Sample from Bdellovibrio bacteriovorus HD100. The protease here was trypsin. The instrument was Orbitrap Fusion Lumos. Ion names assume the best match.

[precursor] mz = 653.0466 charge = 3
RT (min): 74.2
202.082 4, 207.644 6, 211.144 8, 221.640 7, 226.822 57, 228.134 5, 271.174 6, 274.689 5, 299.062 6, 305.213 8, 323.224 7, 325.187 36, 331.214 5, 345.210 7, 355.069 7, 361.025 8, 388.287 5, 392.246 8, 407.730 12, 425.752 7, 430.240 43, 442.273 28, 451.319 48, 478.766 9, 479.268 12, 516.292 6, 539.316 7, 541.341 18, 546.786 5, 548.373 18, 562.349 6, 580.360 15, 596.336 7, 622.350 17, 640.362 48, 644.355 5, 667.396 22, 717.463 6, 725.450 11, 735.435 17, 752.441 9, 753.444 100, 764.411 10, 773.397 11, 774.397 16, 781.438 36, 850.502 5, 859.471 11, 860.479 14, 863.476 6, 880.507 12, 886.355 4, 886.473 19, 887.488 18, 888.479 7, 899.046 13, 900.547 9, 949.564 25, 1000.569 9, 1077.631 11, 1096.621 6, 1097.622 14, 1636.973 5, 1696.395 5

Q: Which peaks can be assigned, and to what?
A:
b4: 753.44
b3: 640.36
y1: 451.32
int PVQ: 325.19
y4: 781.44
b6: 949.56
y3: 667.40
b4-H2O: 735.44
b3-H2O: 622.35
y2: 580.36
y5: 880.51
a4: 725.45
b7: 1077.63
y4-NH3: 764.41
b1: 392.25
whole tag: 305.21
int LP: 211.14
b2: 539.32
y5-NH3: 863.48
y2-H2O: 562.35
b5: 850.50
int VQ: 228.13
int NS: 202.08

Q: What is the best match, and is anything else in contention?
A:
1) [TMTpro]-SFTLPVQVNSEK[TMTpro] (confident)

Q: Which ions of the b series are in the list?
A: b1, b2, b3, b4, b5, b6 and b7.

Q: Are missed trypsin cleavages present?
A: None present.

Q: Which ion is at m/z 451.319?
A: The identity of the m/z 451.319 peak is y1: the last residue (K), charge 1+.